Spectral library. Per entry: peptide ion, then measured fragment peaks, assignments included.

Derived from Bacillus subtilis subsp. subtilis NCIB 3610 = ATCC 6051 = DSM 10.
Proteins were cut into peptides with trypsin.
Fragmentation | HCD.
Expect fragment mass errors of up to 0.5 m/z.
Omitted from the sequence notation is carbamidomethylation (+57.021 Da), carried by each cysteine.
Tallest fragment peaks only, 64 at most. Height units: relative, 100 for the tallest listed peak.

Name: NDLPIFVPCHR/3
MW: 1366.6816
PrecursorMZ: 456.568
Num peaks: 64
201.08 13
211.15 31
212.06 18
230.08 20 b2
237.11 24
240.18 12
242.13 10
244.24 11
246.12 12
253.21 16
256.16 12
265.07 19
272.11 21
285.20 16 y4^2
294.24 13
298.10 10
310.16 40 y7^3
311.17 15
312.13 17 y2
343.04 53 b3
345.21 11
358.16 26
359.16 13
383.13 10
408.14 14 y6^2
447.70 11
471.37 15
472.32 17
505.19 44
506.43 43
507.43 22
509.15 10
513.47 20 y8^2
520.20 41
521.25 35
522.29 16
563.47 36
568.52 11
569.19 67 y4
570.23 15 y4+i
590.02 15
598.73 32
599.35 28
625.23 17
626.13 13
634.58 100
667.18 15
668.26 32 y5
669.28 11 y5+i
676.25 10
685.10 22
706.69 64
747.40 10
794.23 15
795.33 16
796.41 28
815.32 35 y6
816.29 13 y6+i
907.41 19
908.46 10
910.51 12
911.49 14
1012.49 26
1013.56 21
Probability: 99%

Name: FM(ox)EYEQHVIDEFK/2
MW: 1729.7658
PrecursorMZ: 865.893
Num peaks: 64
203.18 12
214.08 100
215.10 17
231.14 28
237.08 8
249.03 11
259.06 9
268.19 11
276.09 11
277.03 14 b2-H2O
294.15 50 y2
295.15 39
296.06 10
344.25 13
350.18 9
360.18 20
365.20 15
387.21 12
400.27 9
405.13 14
406.15 15 b3-H2O or y3-NH3
413.24 9
415.20 13
423.24 17 y3
424.14 29 b3
448.19 10
452.21 29
453.15 8
457.38 9
465.20 10
466.28 11
484.15 23
502.25 15
538.18 25 y4
539.20 11 y4+i
557.83 8
576.15 8
583.31 9
594.12 8
599.28 33
604.18 10
621.26 10
631.19 12
649.20 19
651.19 23 y5
652.21 18
674.56 10
720.25 20
750.40 11 y6
751.32 8
795.30 9
831.20 13
834.42 32
848.27 67
849.30 63
887.24 14
888.50 21
982.35 8
999.39 16
1015.40 12 y8
1016.41 10 y8+i
1017.37 9
1144.41 15 y9
1145.59 12 y9+i
Probability: 99%

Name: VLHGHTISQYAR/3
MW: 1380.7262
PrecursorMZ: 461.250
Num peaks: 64
201.13 12
209.11 8
213.09 10 b2
235.14 8
246.16 9 y2
250.96 20
259.63 16
260.31 8
262.14 10
272.93 10
273.93 8
275.18 10
290.08 8
307.26 9
308.19 11
309.33 10
314.25 23 b6-H2O^2
323.45 22 b6^2
329.42 46
330.30 37
332.13 10 b3-H2O
350.18 8 b3
351.23 8
357.14 14
365.81 14
379.45 16
384.72 15
390.78 17
392.13 8 y3-NH3
407.58 9
409.15 24 y3
412.19 10
415.09 12
417.21 15
422.54 12
428.66 12
442.97 14
444.10 12
452.73 9
455.35 8 precursor-H2O^3
479.43 13
483.22 10
488.46 12 y8^2
508.05 19
516.69 19 y9^2
520.18 9 y4-NH3
537.23 18 y4
544.20 10 b5
565.18 10
576.44 27
585.42 49 y10^2
601.59 8
607.17 8 y5-NH3
624.25 100 y5
625.32 26 y5+i
627.27 12 b6-H2O
633.01 8 y11-H2O^2
641.92 14 y11^2
645.21 10 b6
701.23 19
737.34 23 y6
838.41 18 y7
975.36 9 y8
1032.48 10 y9
Probability: 99%

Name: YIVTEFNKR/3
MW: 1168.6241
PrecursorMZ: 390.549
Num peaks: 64
201.06 12
216.14 19
226.08 10
228.10 15
229.10 13
237.17 13
240.18 13
244.09 17
249.17 42 a2
257.17 11
258.12 42
259.15 22
260.09 13
273.17 22
274.08 15
276.08 26
277.18 21
284.10 25
285.10 27 y2-H2O
286.04 19
301.14 61
302.17 48
303.19 20
324.32 10
333.42 10
338.38 19
355.12 12
357.19 10
358.21 12
366.79 10
372.17 28
373.11 38
374.09 13
375.28 15
382.01 15
384.11 14
385.10 15
397.82 38 y6^2
400.07 18
401.13 21
402.15 27
403.11 20
447.50 32 y7^2
452.68 100
503.22 11
504.17 20
505.14 11
534.45 35
564.19 34 y4
565.20 17
618.23 11
619.33 18
620.33 15
621.25 12
647.13 11
648.12 13
665.18 11
666.14 12
693.24 26 y5
766.29 32
767.24 32
768.21 13
794.30 35 y6
795.40 15 y6+i
Probability: 99%

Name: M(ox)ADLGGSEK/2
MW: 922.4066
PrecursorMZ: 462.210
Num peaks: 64
204.19 7
215.15 11
216.14 8
219.06 20 b2
227.16 20
230.15 10
242.10 10
244.02 12
246.18 28
247.17 17
248.25 47
258.13 8 y2-H2O
259.07 7
260.20 50
264.18 9
270.08 8
276.17 8 y2
288.13 42
298.21 16
306.18 14 a3
307.15 21
310.06 10
316.14 9 b3-H2O
327.15 8
333.00 11
334.11 12 b3
341.06 9
344.17 19
346.12 7 y3-NH3
347.22 17
349.49 10
358.36 10
359.15 8
361.26 9
363.23 12 y3
383.24 24
387.15 9
389.32 7
393.84 13
396.99 26
399.24 14
401.25 9
409.12 8
415.21 8
418.23 70
420.20 13 y4
421.27 11
426.19 18
427.19 27
430.39 73
444.28 100
445.18 52
453.64 44
477.19 34 y5
487.26 21
567.25 21
590.27 19 y6
618.19 25
633.27 10
698.11 18
705.34 33 y7
776.21 11 y8
777.31 9
786.47 18
Probability: 99%